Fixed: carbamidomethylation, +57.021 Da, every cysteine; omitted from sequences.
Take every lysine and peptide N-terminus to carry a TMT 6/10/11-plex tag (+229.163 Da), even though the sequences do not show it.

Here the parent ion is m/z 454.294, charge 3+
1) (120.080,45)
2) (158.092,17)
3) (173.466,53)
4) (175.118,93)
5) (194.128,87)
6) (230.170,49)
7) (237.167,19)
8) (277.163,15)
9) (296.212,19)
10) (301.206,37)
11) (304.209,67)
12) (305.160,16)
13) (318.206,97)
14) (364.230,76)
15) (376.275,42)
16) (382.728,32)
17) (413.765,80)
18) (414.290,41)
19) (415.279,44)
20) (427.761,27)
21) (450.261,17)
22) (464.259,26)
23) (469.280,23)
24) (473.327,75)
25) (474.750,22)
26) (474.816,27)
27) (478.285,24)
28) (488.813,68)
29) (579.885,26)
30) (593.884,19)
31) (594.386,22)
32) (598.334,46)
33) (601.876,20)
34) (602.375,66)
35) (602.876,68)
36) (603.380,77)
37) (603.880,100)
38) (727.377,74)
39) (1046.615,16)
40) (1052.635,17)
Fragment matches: 175.118 y(1)+ +R, 415.279 b(3)++ +ELK, 488.813 b(4)++ +F, 593.884 b(6)++ +PL, 158.092 y(1)-NH3+, 120.080 immonium F, 230.170 whole tag, 594.386 b(6)++ isotope
Best candidate: ELKFPLR
Confidence: strong
Formula: C59[13C]8H111N13[15N]2O14 | Bonds covered: 3 of 6 | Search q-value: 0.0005 | Protein's organism: Chaetomium thermophilum

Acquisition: Sample origin: Thermochaetoides thermophila. Sample conditions: strain: CGMCC 3.17990; material: mycelium; medium: CCM medium; time: 3 days growth; temperature: 30, 50 and 55 °C mixed in one TMT set; fraction: 7. Digestion protease: trypsin. Which instrument and fragmentation? Q Exactive Plus and HCD.